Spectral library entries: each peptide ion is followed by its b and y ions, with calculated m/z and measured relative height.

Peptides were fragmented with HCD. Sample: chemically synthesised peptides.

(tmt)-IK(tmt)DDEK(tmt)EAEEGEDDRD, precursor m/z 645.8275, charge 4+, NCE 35
134.045 ... 3 y1
290.146 ... 49 y2
343.254 ... 5 b1
350.760 ... 5 b2++
405.173 ... 87 y3
408.273 ... 43 b3++
465.787 ... 44 b4++
472.960 ... 4 b6+++
515.975 ... 18 b7+++
520.200 ... 7 y4
530.308 ... 11 b5++
539.654 ... 10 b8+++
582.668 ... 18 b9+++
625.682 ... 23 b10+++
644.689 ... 11 b11+++
687.703 ... 18 b12+++
706.264 ... 13 y6
726.046 ... 100 b13+++
746.685 ... 9 y15+++
761.347 ... 6 y11++
764.388 ... 35 b14+++
773.458 ... 3 b7++
815.539 ... 2 b3
825.868 ... 18 y12++
835.306 ... 7 y7
873.498 ... 2 b9++
883.382 ... 13 y13++
930.566 ... 2 b4
964.349 ... 3 y8
1035.386 ... 6 y9

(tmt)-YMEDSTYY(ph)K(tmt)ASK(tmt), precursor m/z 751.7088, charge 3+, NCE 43
376.276 ... 54 y1
393.234 ... 100 b1
446.305 ... 9 y4++
463.308 ... 55 y2
524.274 ... 37 b2
534.345 ... 53 y3
567.820 ... 5 y5++
649.352 ... 4 y6++
653.317 ... 28 b3
699.875 ... 3 y7++
743.391 ... 6 y8++
768.344 ... 77 b4
855.376 ... 16 b5
865.426 ... 2 y10++
891.603 ... 5 y4
930.946 ... 2 y11++
939.425 ... 3 b11++
956.423 ... 13 b6
1119.487 ... 8 b7
1362.516 ... 2 b8

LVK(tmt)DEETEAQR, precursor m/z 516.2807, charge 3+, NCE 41
175.119 ... 100 y1
213.160 ... 19 b2
374.215 ... 67 y3
503.257 ... 30 y4
570.418 ... 11 b3
604.305 ... 65 y5
667.841 ... 57 y9++
717.375 ... 22 y10++
733.348 ... 54 y6
862.390 ... 27 y7
977.417 ... 19 y8

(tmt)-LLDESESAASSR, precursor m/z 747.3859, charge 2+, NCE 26
175.119 ... 18 y1
262.151 ... 3 y2
343.254 ... 49 b1
349.183 ... 4 y3
420.220 ... 4 y4
456.338 ... 27 b2
491.257 ... 5 y5
571.365 ... 100 b3
578.289 ... 30 y6
700.408 ... 24 b4
707.332 ... 5 y7
787.440 ... 6 b5
794.364 ... 28 y8
916.482 ... 26 b6
923.406 ... 89 y9
1003.515 ... 7 b7
1038.433 ... 31 y10
1074.552 ... 11 b8
1145.589 ... 17 b9
1151.517 ... 45 y11
1232.621 ... 8 b10
1319.653 ... 10 b11